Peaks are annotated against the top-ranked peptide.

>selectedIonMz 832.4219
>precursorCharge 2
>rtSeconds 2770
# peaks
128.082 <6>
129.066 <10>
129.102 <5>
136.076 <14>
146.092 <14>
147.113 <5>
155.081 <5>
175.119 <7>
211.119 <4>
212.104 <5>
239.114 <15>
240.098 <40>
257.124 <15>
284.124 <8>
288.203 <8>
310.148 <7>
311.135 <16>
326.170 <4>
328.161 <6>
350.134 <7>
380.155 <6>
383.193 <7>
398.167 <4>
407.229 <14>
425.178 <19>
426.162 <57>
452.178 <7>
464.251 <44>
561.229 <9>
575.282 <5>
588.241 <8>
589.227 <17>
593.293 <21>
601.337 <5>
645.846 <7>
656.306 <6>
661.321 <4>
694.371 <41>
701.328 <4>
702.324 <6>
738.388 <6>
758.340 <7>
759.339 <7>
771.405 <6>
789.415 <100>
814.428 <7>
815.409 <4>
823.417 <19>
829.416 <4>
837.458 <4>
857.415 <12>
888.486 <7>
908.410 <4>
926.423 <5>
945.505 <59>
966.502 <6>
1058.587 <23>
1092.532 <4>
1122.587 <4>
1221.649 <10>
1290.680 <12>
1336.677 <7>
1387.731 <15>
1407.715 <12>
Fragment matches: y(1) +K at 147.11, y(3) +PY at 407.23, y(4) +G at 464.25, y(5) +E at 593.29, y(7) +PV at 789.42, y(8) +V at 888.49, y(9) +G at 945.51, y(10) +I at 1058.59, y(11) +Y at 1221.65, y(12) +D at 1336.68, y(13) +A at 1407.72, b(2) +QQ at 257.12, b(3) +A at 328.16, y(1)-H2O at 129.10, y(5)-H2O at 575.28, y(7)-H2O at 771.41, b(2)-H2O at 239.11, b(2)-NH3 at 240.10, b(3)-H2O at 310.15, b(3)-NH3 at 311.14, b(4)-H2O at 425.18, b(4)-NH3 at 426.16, b(5)-H2O at 588.24, b(5)-NH3 at 589.23, b(6)-H2O at 701.33, b(7)-H2O at 758.34, b(8)-H2O at 857.42, precursor-H2O(2+) at 823.42, int(GP) at 155.08, int(EGP) at 284.12, int(PVE) at 326.17, int(ADY) at 350.13, int(PVEG) at 383.19, Y immonium at 136.08
Putative IDs:
#1 QQADYIGVPVEGPYK, probability 0.99
Theoretical neutral mass: 1662.8253 Da
Precursor mass error: +2.3 ppm
Bond coverage: 11 of 14
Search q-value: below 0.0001
Protein match: Adenosylhomocysteinase (ahcY, Q0RAY6)
Location: 447-461
Residues whose order the peaks leave open: P9-V10, P13-Y14
Likely interfering peptide: QGPGEVTAADIAPPAGVEVHSPELR (3+), giving y(1) at 175.12, y(2) at 288.20, y(6) at 738.39, y(7) at 837.46, b(10) at 926.42, y(8) at 966.50, y(10) at 1122.59, y(12) at 1290.68, y(13) at 1387.73

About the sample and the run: The biological material was derived from Frankia alni ACN14a. The sample: strain: ACN14a. For digestion, trypsin was used. Spectrometer: Q Exactive.